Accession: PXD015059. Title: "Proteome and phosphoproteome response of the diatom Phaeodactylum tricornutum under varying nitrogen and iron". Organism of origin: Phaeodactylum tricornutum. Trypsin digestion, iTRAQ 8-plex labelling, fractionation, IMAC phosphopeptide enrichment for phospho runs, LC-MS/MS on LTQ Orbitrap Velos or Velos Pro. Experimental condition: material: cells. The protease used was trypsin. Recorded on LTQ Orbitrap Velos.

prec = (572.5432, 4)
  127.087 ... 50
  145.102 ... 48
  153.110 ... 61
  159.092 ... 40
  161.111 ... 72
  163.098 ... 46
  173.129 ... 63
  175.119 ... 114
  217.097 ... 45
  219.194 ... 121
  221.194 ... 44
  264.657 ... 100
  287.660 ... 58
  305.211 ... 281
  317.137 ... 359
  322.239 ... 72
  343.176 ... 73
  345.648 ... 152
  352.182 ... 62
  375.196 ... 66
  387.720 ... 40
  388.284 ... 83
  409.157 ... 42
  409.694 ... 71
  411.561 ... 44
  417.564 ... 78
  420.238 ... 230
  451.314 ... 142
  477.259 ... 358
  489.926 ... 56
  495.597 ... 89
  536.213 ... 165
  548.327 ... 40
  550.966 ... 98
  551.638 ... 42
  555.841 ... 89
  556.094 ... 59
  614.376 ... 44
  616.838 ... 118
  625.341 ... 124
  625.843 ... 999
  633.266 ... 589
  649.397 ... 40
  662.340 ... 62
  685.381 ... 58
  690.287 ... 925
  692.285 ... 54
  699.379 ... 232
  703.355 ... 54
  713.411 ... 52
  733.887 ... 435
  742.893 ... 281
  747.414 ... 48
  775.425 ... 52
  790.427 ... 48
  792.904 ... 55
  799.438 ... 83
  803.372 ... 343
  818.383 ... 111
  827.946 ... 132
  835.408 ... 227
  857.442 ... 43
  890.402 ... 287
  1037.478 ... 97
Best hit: unassigned
Measured neutral mass: 2286.144 Da